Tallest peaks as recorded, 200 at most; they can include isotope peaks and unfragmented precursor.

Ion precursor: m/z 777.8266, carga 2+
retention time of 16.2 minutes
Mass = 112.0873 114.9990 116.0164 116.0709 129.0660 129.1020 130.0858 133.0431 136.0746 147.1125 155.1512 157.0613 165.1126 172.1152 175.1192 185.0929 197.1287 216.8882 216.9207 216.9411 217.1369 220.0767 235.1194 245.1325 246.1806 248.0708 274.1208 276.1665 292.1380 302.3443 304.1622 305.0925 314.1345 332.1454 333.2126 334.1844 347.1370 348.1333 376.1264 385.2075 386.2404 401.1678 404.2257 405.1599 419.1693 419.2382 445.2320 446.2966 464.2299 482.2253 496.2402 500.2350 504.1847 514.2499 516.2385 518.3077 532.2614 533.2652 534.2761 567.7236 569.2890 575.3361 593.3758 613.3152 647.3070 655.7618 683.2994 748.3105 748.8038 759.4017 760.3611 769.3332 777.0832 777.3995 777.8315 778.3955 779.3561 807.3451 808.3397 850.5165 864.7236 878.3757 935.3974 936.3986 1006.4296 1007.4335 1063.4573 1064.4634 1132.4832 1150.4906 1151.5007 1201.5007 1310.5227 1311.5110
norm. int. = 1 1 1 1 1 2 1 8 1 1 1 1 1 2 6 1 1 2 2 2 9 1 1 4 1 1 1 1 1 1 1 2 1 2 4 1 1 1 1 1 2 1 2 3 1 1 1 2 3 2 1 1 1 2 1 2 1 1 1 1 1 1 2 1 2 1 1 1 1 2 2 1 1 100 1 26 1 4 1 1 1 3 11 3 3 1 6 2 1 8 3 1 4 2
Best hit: MLC[Carbamidomethyl]SGAGAC[Carbamidomethyl]NEQTR
Certainty: confident, 99%
Theoretical neutral mass: 1553.6385 Da | Precursor error: +0.1 ppm | Bonds covered: 11 of 13
Peak identities: imm R-NH3 = 112.0873, int. GA = 129.0660, imm C(cam) = 133.0431, y1 = 175.1192, a2 = 217.1369, int. C[Carbamidomethyl]S-CO = 220.0767, b2 = 245.1325, int. C[Carbamidomethyl]S = 248.0708, int. LC[Carbamidomethyl] = 274.1208, y2 = 276.1665, int. C[Carbamidomethyl]SG = 305.0925, int. C[Carbamidomethyl]SGA = 376.1264, y3 = 404.2257, b3 = 405.1599, y4-NH3 = 516.2385, y5 = 647.3070, y12(2+) = 655.7618, b8 = 748.3105, y6 = 807.3451, y7 = 878.3757, y8 = 935.3974, y8+i = 936.3986, y9 = 1006.4296, y9+i = 1007.4335, y10 = 1063.4573, y10+i = 1064.4634, y11-H2O = 1132.4832, y11 = 1150.4906, y11+i = 1151.5007, y12 = 1310.5227

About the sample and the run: Taxonomy: Giardia duodenalis assemblage B. Conditions of this sample: strain: WBC6; material: trophozoites; genotype: wild type (untransfected); medium: modified TYI-S-33. The proteins underwent trypsin digestion. Fragmentation was carried out by HCD, with Q Exactive HF as the instrument.